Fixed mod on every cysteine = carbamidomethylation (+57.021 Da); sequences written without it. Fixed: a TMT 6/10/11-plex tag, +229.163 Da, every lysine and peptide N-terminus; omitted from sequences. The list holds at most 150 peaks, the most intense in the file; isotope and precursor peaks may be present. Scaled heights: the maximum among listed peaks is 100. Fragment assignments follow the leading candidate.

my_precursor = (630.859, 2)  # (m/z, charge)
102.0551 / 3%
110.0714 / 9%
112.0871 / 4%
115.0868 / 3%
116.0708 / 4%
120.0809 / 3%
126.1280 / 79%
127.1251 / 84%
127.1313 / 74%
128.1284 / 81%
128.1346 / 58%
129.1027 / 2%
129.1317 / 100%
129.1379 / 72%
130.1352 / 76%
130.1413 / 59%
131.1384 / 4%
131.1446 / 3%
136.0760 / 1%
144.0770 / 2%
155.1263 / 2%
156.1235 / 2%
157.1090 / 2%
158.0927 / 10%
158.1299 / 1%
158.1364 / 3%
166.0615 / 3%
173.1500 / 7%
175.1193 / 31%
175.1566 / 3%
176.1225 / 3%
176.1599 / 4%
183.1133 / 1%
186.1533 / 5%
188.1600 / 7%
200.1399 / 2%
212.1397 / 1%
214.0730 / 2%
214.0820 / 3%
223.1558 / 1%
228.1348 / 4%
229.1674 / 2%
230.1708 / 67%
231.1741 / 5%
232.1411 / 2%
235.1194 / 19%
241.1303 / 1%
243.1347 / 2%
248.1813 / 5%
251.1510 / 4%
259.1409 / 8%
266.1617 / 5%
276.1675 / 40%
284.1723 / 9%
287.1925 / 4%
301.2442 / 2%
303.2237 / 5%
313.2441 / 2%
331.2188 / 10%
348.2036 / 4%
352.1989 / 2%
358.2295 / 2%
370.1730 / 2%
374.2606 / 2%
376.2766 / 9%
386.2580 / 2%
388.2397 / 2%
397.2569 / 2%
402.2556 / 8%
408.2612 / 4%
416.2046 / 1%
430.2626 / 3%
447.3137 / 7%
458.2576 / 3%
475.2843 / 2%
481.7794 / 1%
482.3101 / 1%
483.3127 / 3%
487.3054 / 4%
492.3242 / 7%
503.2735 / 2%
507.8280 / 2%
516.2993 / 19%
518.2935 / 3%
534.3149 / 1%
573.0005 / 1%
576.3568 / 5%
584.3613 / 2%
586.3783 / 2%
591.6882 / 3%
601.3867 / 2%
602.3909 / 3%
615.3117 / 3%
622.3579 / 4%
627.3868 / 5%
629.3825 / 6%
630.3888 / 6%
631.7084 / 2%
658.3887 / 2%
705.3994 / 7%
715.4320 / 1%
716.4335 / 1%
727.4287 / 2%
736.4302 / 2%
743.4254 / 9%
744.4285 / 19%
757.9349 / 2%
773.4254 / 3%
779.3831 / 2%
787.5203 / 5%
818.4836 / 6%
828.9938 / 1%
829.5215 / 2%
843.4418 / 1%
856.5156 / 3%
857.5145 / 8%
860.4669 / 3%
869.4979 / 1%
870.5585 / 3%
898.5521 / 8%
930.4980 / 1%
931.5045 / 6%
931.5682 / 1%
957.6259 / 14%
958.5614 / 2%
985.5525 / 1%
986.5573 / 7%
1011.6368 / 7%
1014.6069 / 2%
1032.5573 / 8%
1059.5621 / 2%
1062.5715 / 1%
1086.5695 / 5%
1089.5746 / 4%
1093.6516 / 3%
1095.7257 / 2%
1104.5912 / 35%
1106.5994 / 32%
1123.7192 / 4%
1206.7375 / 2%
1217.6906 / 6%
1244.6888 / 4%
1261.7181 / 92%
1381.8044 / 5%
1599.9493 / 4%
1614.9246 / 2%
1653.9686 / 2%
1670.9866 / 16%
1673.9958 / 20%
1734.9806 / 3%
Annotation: 102.06 Imm-E, 112.09 Imm-R-NH3, 126.13 reporter, 127.13 reporter, 127.13 reporter, 128.13 reporter, 128.13 reporter, 129.13 reporter, 129.14 reporter, 130.14 reporter, 130.14 reporter, 131.14 reporter, 131.14 reporter, 157.11 y1-H2O, 158.09 y1-NH3, 175.12 y1, 176.12 y1 M+1, 230.17 whole tag, 231.17 whole tag M+1, 259.14 y2-NH3, 276.17 y2, 303.22 a1, 331.22 b1, 374.26 a2, 402.26 b2, 516.30 b3, 518.29 y4, 615.31 y5-NH3, 715.43 a5, 743.43 b5, 856.52 b6, 930.50 y8, 985.55 b7
Best match: TANLNLETR
How sure: 99%
Intensity explained: 60% | From protein: Cleavage and polyadenylation specificity factor subunit 3 (CPSF3, Q9UKF6) | Precursor neutral mass: 1259.703 Da

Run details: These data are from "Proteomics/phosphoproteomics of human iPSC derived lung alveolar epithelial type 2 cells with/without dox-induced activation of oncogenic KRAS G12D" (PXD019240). organism=Homo sapiens. Sample conditions: strain: iPSC line with NKX2-1 GFP and SFTPC tdTomato reporters; material: iPSC-derived alveolar epithelial type 2 cells; genotype: doxycycline-inducible KRAS G12D in AAVS1; extract: whole proteome; tmt mix: doxycycline vs vehicle. Proteins were digested with trypsin. Analysis was carried out on Q Exactive HF-X. Fragment peaks have been charge-reduced to 1+ wherever their charge could be determined.